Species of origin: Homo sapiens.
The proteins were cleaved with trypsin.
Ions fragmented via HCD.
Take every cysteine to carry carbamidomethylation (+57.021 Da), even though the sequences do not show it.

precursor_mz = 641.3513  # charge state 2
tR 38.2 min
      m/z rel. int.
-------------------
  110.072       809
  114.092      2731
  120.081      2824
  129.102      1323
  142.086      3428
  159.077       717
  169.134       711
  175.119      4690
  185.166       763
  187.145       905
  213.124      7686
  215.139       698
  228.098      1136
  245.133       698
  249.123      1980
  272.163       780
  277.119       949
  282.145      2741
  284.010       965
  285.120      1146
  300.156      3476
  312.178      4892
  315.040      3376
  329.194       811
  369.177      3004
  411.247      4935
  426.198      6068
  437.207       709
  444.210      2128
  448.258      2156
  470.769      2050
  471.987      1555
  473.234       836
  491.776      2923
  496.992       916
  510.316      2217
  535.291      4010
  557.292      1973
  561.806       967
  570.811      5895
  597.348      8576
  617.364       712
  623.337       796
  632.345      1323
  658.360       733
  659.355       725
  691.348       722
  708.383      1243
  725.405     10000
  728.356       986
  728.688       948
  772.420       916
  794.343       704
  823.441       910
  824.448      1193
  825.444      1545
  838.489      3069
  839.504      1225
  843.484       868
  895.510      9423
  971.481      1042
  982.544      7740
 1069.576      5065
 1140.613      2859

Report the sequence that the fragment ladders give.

The uncharged mass of the precursor at m/z 641.3513 (2+) is 1280.688 Da.

y ions in order from the C-terminus, measured from water plus a proton (19.018):
y1 175.119: +156.101 = R
y2 312.178: +137.059 = H
y3 411.247: +99.069 = V
y4 510.316: +99.069 = V
y5 597.348: +87.032 = S
y6 725.405: +128.057 = Q
y7 838.489: +113.084 = L/I
y8 895.510: +57.021 = G
y9 982.544: +87.034 = S
y10 1069.576: +87.032 = S
y11 1140.613: +71.037 = A
From the last y ion to the whole peptide (MH+): 141.08 = V with the terminal +42.01

In the b series, reading runs from the N-terminus and begins at a proton (1.007):
b1 142.086: +141.079 = V with the terminal +42.01
b2 213.124: +71.038 = A
b3 300.156: +87.032 = S
b5 444.210: +144.054 = a gap that could be G + S
b6 557.292: +113.082 = L/I

For the matched peptide, (+42.01)-VASSGLQSVVHR, the calculated mass is 1280.684 Da. Caveat: nothing in these steps tells L from I.

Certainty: almost certain
Peak identities: 110.072 = imm H, 114.092 = a1, 142.086 = b1, 159.077 = internal AS, 175.119 = y1, 213.124 = b2, 272.163 = a3, 282.145 = b3-H2O, 300.156 = b3, 312.178 = y2, 369.177 = b4-H2O, 411.247 = y3, 426.198 = b5-H2O, 444.210 = b5, 448.258 = y8 2+, 491.776 = y9 2+, 510.316 = y4, 535.291 = y10 2+, 557.292 = b6, 561.806 = y11-H2O 2+, 570.811 = y11 2+, 597.348 = y5, 632.345 = precursor-H2O 2+, 708.383 = y6-NH3, 725.405 = y6, 838.489 = y7, 895.510 = y8, 982.544 = y9, 1069.576 = y10, 1140.613 = y11